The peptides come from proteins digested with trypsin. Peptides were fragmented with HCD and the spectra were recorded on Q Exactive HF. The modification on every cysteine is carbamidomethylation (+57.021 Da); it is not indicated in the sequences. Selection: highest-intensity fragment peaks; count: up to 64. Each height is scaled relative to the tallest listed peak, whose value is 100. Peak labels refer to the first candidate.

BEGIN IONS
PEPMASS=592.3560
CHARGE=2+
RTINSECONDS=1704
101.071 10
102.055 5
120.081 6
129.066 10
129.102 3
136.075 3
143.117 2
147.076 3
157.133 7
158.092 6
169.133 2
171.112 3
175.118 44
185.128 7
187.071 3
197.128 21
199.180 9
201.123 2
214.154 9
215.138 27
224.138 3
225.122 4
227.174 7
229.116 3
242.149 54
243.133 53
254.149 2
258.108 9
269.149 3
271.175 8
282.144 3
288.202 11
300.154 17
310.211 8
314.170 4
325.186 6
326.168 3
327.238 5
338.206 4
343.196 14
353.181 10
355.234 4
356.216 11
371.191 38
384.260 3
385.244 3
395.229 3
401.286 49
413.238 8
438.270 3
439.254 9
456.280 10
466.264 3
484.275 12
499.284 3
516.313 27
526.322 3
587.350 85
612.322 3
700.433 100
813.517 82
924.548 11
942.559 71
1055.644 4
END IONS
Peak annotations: 175.118 y1, 288.202 y2, 401.286 y3, 516.313 y4, 587.350 y5, 700.433 y6, 813.517 y7, 942.559 y8, 1055.644 y9, 129.066 b2, 242.149 b3, 371.191 b4, 484.275 b5, 158.092 y1-NH3, 271.175 y2-NH3, 384.260 y3-NH3, 499.284 y4-NH3, 924.548 y8-H2O, 224.138 b3-H2O, 353.181 b4-H2O, 466.264 b5-H2O, 101.071 a2, 214.154 a3, 343.196 a4, 456.280 a5, 157.133 int AI-CO, 185.128 int AI, 187.071 int AD, 199.180 int LI-CO, 201.123 int DL-CO, 215.138 int IE-CO, 225.122 int IE-H2O, 227.174 int LI, 229.116 int DL, 243.133 int IE, 300.154 int IAD, 314.170 int AIE, 338.206 int IEL-H2O, 356.216 int IEL, 413.238 int LIAD, 102.055 imm. E
Shortlist: {"GAIELIADLLR": "firm"}
Monoisotopic mass: 1182.6972 Da
Explained intensity: 88%
Backbone bonds with an ion: 9 of 10